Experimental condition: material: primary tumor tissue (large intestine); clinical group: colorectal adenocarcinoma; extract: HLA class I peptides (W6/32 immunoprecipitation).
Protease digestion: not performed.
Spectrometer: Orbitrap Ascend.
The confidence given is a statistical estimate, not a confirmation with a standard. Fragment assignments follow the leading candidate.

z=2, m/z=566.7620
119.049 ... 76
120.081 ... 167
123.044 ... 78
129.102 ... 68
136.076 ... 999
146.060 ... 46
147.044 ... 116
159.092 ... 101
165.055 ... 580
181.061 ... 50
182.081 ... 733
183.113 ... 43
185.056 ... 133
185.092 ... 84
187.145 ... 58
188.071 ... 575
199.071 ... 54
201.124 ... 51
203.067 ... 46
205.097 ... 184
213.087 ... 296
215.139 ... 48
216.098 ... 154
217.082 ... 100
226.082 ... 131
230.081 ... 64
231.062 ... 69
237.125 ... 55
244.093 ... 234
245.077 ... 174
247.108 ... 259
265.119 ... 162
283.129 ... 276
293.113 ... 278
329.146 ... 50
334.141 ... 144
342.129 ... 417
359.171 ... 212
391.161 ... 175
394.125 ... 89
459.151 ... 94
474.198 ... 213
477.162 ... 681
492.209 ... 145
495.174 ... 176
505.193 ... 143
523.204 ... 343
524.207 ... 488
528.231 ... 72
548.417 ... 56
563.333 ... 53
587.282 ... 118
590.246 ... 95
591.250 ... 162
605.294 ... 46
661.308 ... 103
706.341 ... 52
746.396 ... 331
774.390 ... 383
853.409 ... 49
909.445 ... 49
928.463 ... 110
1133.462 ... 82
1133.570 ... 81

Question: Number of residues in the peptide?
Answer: Length: 10 residues.

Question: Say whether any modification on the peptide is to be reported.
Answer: No modifications to list.

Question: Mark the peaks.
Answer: 120.081 (immonium F), 136.076 (immonium Y), 182.081 (y1), 216.098 (a2), 226.082 (b2-H2O), 244.093 (b2), 265.119 (y2-H2O), 283.129 (y2), 391.161 (b3), 474.198 (b4-H2O), 492.209 (b4), 528.231 (y5), 587.282 (b5-H2O), 605.294 (b5), 706.341 (b6)

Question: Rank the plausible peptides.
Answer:
1) NEFTITGSTY: very high